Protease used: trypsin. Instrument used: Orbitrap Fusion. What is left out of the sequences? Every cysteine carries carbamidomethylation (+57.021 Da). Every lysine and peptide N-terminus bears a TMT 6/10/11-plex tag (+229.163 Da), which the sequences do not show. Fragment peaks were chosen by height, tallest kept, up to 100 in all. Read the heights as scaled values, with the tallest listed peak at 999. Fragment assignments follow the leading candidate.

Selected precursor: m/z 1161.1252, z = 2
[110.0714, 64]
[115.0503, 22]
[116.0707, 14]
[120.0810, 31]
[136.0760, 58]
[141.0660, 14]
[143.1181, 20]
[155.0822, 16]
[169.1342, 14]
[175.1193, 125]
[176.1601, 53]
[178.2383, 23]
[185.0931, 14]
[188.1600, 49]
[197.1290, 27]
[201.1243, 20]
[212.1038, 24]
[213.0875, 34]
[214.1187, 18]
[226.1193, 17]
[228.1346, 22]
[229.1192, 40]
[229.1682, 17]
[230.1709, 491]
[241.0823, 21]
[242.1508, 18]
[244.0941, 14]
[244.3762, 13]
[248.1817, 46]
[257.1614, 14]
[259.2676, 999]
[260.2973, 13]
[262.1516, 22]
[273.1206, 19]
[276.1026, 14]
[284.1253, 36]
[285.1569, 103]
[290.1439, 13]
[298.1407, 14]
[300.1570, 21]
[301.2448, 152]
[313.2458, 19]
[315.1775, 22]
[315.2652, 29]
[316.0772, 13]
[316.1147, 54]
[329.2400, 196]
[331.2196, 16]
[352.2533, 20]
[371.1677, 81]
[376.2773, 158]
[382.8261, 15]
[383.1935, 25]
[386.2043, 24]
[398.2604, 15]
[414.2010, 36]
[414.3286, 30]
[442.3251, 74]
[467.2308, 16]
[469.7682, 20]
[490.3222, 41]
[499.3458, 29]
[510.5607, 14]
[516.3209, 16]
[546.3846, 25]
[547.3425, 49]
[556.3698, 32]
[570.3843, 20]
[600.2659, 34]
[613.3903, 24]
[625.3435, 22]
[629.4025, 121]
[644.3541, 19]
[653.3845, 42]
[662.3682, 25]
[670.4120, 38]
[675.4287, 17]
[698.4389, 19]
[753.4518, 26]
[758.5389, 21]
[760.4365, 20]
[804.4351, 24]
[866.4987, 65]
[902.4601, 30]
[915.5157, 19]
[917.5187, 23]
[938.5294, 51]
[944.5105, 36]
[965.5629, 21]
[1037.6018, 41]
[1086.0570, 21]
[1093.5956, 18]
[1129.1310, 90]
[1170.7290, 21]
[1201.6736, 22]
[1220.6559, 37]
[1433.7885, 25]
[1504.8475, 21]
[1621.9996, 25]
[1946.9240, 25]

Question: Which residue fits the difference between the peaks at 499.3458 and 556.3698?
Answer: The two peaks differ by 57.0240; this matches glycine (G), residue mass 57.0215.

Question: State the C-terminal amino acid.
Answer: The residue is arginine (R).

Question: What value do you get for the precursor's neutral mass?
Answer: Taking the proton mass 1.00728 off the m/z and then multiplying by 2 gives 2320.236 Da.

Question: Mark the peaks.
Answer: {"175.12": "y1 +R", "290.14": "y2 +D", "516.32": "y4 +IL", "629.40": "y5 +I", "944.51": "y8 +AED", "1220.66": "y10 +YL", "1433.79": "y12 +NV", "329.24": "b1 +V", "442.33": "b2 +I", "499.35": "b3 +G", "556.37": "b4 +G", "613.39": "b5 +G", "670.41": "b6 +G", "273.12": "y2-NH3", "386.20": "y3-NH3", "753.45": "b7-CH4SO", "938.53": "b9-CH4SO", "1037.60": "b10-CH4SO", "301.24": "a1", "414.33": "a2", "1129.13": "p-CH4SO++", "228.13": "internal IGG", "276.10": "internal GM(ox)A", "285.16": "internal ANV", "316.11": "internal AED", "136.08": "imm Y", "230.17": "intact tag"}

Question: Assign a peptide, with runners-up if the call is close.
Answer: VIGGGGM(ox)ANVYLAEDIILDR
Conf.: very strong, 99%

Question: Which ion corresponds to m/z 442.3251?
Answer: The annotation at m/z 442.3251 is b2, which stands for the first 2 residues (VI), charge 1+.

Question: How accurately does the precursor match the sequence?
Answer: From the calculated m/z, 1161.1223, an error of +2.5 ppm follows.

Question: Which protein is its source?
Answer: Serine/threonine-protein kinase PrkC (prkC, O34507), residues 16 to 35.

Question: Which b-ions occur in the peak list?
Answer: b1, b2, b3, b4, b5 and b6.